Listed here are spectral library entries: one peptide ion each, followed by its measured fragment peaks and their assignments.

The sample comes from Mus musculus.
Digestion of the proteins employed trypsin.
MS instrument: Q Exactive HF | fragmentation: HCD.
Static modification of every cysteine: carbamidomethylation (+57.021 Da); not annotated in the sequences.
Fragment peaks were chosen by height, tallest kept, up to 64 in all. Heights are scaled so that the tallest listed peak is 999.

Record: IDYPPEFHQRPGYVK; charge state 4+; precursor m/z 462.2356
120.08 257 immonium F
129.10 193 y1-H2O
130.09 170 y1-NH3
136.08 611 immonium Y
143.12 46
146.06 42
147.11 198 y1
167.05 95
175.12 138
183.11 101
187.14 97
197.13 49
199.11 91
199.18 74
201.12 167 a2
215.14 51
222.09 42
227.10 159
229.12 125 b2
233.09 52
233.13 55
240.13 48
246.18 50 y2
251.10 424
258.14 47
341.02 57
343.17 60
359.03 999
386.68 70
429.09 352
443.23 47
453.24 68 y11^3+
453.57 46
477.24 72
485.59 128 y12^3+
492.77 57 y8^2+
493.75 58
513.35 119
542.77 61
548.28 139
550.29 60
556.76 72
563.32 68 y5
566.31 85 y9^2+
591.30 82
605.29 83
630.83 66 y10^2+
640.83 46
642.39 59
649.34 56
655.33 42
663.83 46
670.84 41 y11-NH3^2+
679.35 336 y11^2+
685.33 42
696.33 44
719.39 61
727.88 156 y12^2+
772.37 129
795.39 41 int(PEFHQR)
847.48 94 y7
984.54 88 y8
1131.60 47 y9
1132.59 56 y9 isotope
Probability correct: 99%

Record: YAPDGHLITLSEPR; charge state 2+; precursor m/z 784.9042
120.08 95
129.10 516
130.09 88
136.08 479 immonium Y
147.11 201
169.10 76
173.13 148
175.12 369 y1
183.11 176
185.09 65
186.12 55
189.09 58
195.09 86
199.07 85
201.12 205
207.11 256 a2
211.11 474
213.09 78
217.08 155
223.62 59
223.64 56
228.13 421
229.12 240
235.11 64 b2
246.14 193
255.14 90 y2-NH3
272.17 879 y2
304.11 65
308.17 53 int(GHL)
312.15 56
344.15 55
357.18 539
379.17 170
407.17 179 int(PDGH)
456.24 454
488.24 84 y4
492.25 93
520.25 205 int(PDGHL)
527.28 184
533.31 57 y9^2+
576.28 65
601.33 69 y5
633.33 167 int(PDGHLI)
641.26 77 b6
658.85 93 y12-H2O^2+
667.86 386 y12^2+
668.35 185
702.37 534 y6
754.35 60 b7
815.46 569 y7
928.55 426 y8
970.49 999
1041.54 277
1056.51 79
1086.56 55
1087.57 131
1112.56 485
1122.61 147 y10
1151.56 64
1212.63 55
1237.65 71 y11
1238.60 74
1245.59 86
1334.70 76 y12
Probability correct: 99%

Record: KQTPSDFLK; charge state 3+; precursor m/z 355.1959
120.08 558 b2-H2O^2+
129.10 420 y1-H2O
130.09 265 y1-NH3
136.08 999
139.09 49
147.11 348 y1
157.10 81
157.13 41
158.09 53
159.11 47
167.08 41
171.11 33
175.12 260
178.09 78
185.09 64
185.13 73
187.11 38
200.14 64
205.10 34
212.10 49
222.12 47
223.11 132
230.11 40
233.16 52
235.11 130
239.15 41 b2-H2O
240.13 117 b2-NH3
242.19 31 y2-H2O
246.18 50
249.16 72
251.10 32
257.16 81 b2
258.14 50
260.20 148 y2
263.10 68
263.14 33 b5-NH3^2+
268.98 31
271.17 55
272.17 30
282.11 32 int(PSD-H2O)
285.01 275
288.20 55
296.17 45
297.16 40
300.12 47 int(PSD)
322.19 50
333.21 86
340.20 32 b3-H2O
341.18 86 b3-NH3
342.21 43
350.13 53 int(SDF)
358.21 189 b3
359.24 129
385.26 104
407.26 91 y3
432.28 88
450.25 44
458.31 200
482.31 104
499.30 29
522.29 82 y4
545.34 356
595.34 72
609.32 68 y5
Probability correct: 99%

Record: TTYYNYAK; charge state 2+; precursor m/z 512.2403
120.08 260
129.10 340 y1-H2O
130.09 999 y1-NH3
130.10 29 y1-H2O isotope
136.08 796 immonium Y
141.07 20
143.12 57
147.11 261 y1
157.10 217
158.09 44
159.08 54
173.13 168
175.11 375 a2
175.12 74
185.09 101 b2-H2O
199.11 37
199.18 39
200.14 23 y2-H2O
201.12 36 y2-NH3
203.10 180 b2
209.14 23
218.15 151 y2
222.87 32
226.12 19
227.10 55
233.09 38
233.16 78
237.12 163 int(TY-CO)
247.11 19 int(TY-H2O)
250.12 88 int(YN-CO)
253.09 21
265.12 43 int(TY)
272.17 38
276.13 22
276.99 21
278.11 297 int(YN)
284.17 39
299.14 150 int(YY-CO)
304.13 31
327.13 120 int(YY)
329.19 39
348.15 20 b3-H2O
349.15 86 int(NYA)
357.05 92
375.23 74
381.21 158 y3
405.05 115
406.05 39
411.73 57
433.05 44
441.17 275 int(YYN)
467.19 46
478.23 52 y4-NH3
481.22 19
490.26 38
495.25 192 y4
576.24 47
591.31 84
596.35 40
658.32 271 y5
762.37 46
799.40 38
821.38 257 y6
922.42 40 y7
Probability correct: 99%